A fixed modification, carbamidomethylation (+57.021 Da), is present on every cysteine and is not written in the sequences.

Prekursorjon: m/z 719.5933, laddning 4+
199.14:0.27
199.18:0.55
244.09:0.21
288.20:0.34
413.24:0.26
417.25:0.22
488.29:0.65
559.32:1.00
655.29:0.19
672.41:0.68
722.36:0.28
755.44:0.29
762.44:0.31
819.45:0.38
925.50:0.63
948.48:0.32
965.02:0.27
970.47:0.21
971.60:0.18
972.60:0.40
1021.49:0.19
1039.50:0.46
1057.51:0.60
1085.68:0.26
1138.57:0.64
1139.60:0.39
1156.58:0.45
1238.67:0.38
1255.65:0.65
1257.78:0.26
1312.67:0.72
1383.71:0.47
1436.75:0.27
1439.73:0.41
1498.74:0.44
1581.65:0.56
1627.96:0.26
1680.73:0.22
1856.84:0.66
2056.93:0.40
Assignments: 288.20 (y2+), 417.25 (y3+), 488.29 (y4+), 559.32 (y5+), 672.41 (y6+), 819.45 (y7+), 948.48 (y8+), 722.36 (b6+), 970.47 (b8+), 1057.51 (b9+), 1156.58 (b10+), 1255.65 (b11+), 1312.67 (b12+), 1383.71 (b13+), 1498.74 (b14+), 1856.84 (b17+), 2056.93 (b19+), 755.44 (y7-CH4SO+), 1039.50 (b9-H2O+), 1138.57 (b10-H2O+), 199.14 (int VV), 244.09 (int DQ)
Call: ALDREHFTSVVGADQDDAEM(ox)LAAELR - very strong
Modifications: oxidation on M20
Monoisotopic mass: 2874.3454 Da
Matched intensity: 63%
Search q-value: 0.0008
Observed mass: 2874.344 Da
Residues the ladder does not order: A1-H6, F7-T8, Q15-D17, L25-R26

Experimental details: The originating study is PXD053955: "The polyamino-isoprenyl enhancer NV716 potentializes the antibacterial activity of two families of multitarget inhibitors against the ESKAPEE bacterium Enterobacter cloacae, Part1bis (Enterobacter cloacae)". Sample: Enterobacter cloacae. Conditions of this sample: strain: ATCC 23355; material: cell lysate; extract: streptavidin enrichment of click-labelled proteins. The proteins were cleaved with trypsin. Which instrument? Q Exactive Plus. Peaks come from MaxQuant's processed lists, in which most multiply charged fragments are given as 1+.